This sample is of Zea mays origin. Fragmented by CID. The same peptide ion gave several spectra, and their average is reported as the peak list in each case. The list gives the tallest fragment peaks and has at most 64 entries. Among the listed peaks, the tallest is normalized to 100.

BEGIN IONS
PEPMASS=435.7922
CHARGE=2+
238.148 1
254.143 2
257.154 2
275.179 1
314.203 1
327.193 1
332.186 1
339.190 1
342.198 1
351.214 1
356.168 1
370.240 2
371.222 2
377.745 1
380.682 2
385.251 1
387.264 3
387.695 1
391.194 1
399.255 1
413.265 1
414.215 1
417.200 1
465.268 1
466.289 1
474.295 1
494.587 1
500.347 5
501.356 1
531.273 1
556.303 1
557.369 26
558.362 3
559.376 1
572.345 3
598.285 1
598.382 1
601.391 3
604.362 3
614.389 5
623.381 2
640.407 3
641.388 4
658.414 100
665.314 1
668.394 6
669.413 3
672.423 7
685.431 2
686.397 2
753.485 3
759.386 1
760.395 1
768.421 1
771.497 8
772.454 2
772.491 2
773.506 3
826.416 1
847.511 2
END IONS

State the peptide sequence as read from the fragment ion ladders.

Charge 2+ and m/z 435.7922 put the neutral mass of the precursor at 869.570 Da.

y ions in order from the C-terminus, measured from water plus a proton (19.018):
y 387.264: +368.246 = a gap, left open
y 500.347: +113.083 = L/I
y 557.369: +57.022 = G
y 658.414: +101.045 = T
y 771.497: +113.083 = L/I
The gap from the last y ion to the whole peptide (MH+) is 99.08, which corresponds to V

With a proton (1.007) as the starting point, the b ladder from the N-terminus reads:
b 314.203: +313.196 = a gap, left open
b 371.222: +57.019 = G

From these steps alone: VLTGL[368.246]. Read L as L or I.

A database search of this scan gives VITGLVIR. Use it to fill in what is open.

The gap of 368.246 is VIR, calculated 368.254.
The whole peptide comes to 869.570 Da, against 869.570 measured.

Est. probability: 0.99
Peak identities: [(387.26, "y3+"), (500.35, "y4+"), (557.37, "y5+"), (658.41, "y6+"), (771.50, "y7+"), (314.20, "b3+"), (371.22, "b4+"), (370.24, "y3-NH3+"), (640.41, "y6-H2O+"), (641.39, "y6-NH3+"), (753.49, "y7-H2O+"), (501.36, "y4+ isotope"), (558.36, "y5+ isotope"), (772.49, "y7+ isotope")]